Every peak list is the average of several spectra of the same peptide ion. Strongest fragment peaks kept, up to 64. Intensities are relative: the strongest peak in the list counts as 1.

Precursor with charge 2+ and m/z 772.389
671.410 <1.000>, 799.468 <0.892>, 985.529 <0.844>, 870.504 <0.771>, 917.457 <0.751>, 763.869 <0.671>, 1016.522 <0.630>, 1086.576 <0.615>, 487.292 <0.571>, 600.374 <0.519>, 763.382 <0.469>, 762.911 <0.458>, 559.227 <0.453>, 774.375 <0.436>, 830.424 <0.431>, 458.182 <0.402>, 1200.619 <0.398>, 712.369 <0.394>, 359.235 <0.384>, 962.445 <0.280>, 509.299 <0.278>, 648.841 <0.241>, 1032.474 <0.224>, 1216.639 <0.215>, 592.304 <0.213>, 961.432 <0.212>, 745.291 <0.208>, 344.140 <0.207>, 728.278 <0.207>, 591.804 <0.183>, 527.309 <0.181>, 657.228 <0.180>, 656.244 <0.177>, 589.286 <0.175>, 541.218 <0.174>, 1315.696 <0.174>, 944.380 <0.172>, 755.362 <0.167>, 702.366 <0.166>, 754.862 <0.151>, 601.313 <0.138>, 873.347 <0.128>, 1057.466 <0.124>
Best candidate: DDLNTDAQALQALR (0.99)
Calculated monoisotopic mass: 1542.7638 Da
Share of listed intensity explained: 61%
Order taken from the database: D1-L3, A12-R14
Fragment matches:
344.140 → b3
359.235 → y3
458.182 → b4
487.292 → y4
541.218 → b5-H2O
559.227 → b5
591.804 → y11-H2O++
592.304 → y11-NH3++
600.374 → y5
648.841 → y12-NH3++
656.244 → b6-H2O
657.228 → b6-NH3
671.410 → y6
745.291 → b7
763.869 → precursor-NH3++
799.468 → y7
870.504 → y8
873.347 → b8
944.380 → b9
985.529 → y9
1057.466 → b10
1086.576 → y10
1200.619 → y11

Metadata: Species: Zea mays. MS2 fragmentation method: CID.